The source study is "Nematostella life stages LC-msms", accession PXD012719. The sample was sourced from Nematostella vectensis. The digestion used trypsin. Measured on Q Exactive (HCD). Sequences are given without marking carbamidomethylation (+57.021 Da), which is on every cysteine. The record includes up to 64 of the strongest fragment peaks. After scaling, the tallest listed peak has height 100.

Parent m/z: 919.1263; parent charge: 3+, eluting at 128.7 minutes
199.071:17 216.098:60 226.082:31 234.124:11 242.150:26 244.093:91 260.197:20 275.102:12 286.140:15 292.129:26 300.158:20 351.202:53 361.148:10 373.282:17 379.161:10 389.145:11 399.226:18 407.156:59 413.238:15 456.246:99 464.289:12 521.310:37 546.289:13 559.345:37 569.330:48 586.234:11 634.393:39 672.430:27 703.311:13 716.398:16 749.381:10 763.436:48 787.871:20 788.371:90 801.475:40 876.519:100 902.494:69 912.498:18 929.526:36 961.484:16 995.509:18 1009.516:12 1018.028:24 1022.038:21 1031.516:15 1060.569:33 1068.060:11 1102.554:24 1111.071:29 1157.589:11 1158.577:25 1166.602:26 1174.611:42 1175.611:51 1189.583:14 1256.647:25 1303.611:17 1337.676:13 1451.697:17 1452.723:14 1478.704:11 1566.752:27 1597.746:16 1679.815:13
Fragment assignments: 260.197 [y2 +IK], 373.282 [y3 +L], 559.345 [y5 +GE], 672.430 [y6 +L], 801.475 [y7 +E], 929.526 [y8 +Q], 1060.569 [y9 +M], 1174.611 [y10 +N], 1337.676 [y11 +Y], 1451.697 [y12 +N], 1566.752 [y13 +D], 1679.815 [y14 +I], 961.484 [y16++ +NK], 1018.028 [y17++ +L], 1111.071 [y19++ +SV], 1256.647 [y21++ +YQ], 244.093 [b2 +NE], 407.156 [b3 +Y], 912.498 [y8-NH3], 1157.589 [y10-NH3], 1009.516 [y17-NH3++], 1102.554 [y19-NH3++], 1166.602 [y20-NH3++], 226.082 [b2-H2O], 389.145 [b3-H2O], 703.311 [b6-H2O], 216.098 [a2], 379.161 [a3], 292.129 [YQ internal], 300.158 [ELG internal], 413.238 [LGEL internal], 1175.611 [y10 iso1]
Candidates, best first:
1) NEYQSVLNKIDNYNMQELGELIK (99%)
Mods: none
Elemental formula: C120H191N31O41S
Mass error: +1.3 ppm
Share of listed intensity explained: 49%
Bonds covered: 17 of 22
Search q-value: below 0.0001
Source protein: Glycine--tRNA ligase (NEMVEDRAFT_v1g162025, A7RRU7)
Position in protein: 183-205
Species: Nematostella vectensis
Precursor neutral mass: 2754.357 Da
Residues whose order the peaks leave open: N1-E2, S5-V6, N8-K9, G19-E20, I22-K23